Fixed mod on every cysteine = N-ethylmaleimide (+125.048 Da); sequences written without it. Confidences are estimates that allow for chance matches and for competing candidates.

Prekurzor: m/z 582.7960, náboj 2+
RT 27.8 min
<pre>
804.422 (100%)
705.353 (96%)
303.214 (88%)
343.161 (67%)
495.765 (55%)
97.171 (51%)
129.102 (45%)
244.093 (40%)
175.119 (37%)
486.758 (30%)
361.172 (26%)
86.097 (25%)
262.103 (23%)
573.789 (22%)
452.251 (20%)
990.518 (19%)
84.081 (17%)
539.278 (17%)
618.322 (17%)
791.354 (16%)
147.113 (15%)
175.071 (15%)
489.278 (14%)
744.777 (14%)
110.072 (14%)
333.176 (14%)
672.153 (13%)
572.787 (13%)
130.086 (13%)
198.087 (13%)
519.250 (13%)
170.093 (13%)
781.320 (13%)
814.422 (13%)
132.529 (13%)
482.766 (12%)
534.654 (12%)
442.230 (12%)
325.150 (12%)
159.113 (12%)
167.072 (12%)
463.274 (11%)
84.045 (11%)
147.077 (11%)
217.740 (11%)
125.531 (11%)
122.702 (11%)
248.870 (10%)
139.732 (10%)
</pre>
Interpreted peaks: 175.12 (y1 +R) | 303.21 (y2 +K) | 489.28 (y4 +AD) | 618.32 (y5 +E) | 705.35 (y6 +S) | 804.42 (y7 +V) | 452.25 (y8^2 +V) | 990.52 (y9 +S) | 495.77 (y9^2) | 539.28 (y10^2 +S) | 175.07 (b2 +SS) | 262.10 (b3 +S) | 361.17 (b4 +V) | 486.76 (y9-H2O^2) | 244.09 (b3-H2O) | 343.16 (b4-H2O) | 442.23 (b5-H2O) | 147.08 (a2) | 333.18 (a4) | 573.79 (prec-H2O^2) | 84.05 (imm. E-H2O) | 84.08 (imm. K-NH3)
Shortlist: {"SSSVVSEADKR": 0.99}
Modifications: none; Calculated monoisotopic mass: 1163.5782 Da; Precursor mass error: -0.7 ppm; Explained intensity: 64%; Backbone bonds with an ion: 9 of 10; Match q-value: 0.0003; Organism: Drosophila melanogaster; Residues whose order the peaks leave open: A8-D9

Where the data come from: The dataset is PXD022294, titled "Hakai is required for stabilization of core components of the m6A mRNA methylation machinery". The sample derives from Drosophila melanogaster. Recorded for this sample: strain: S2R+; material: cells; genotype: control knockdown (lacZ dsRNA). The protein sample was treated with trypsin for digestion. Instrument: Q Exactive Plus; fragmentation: HCD.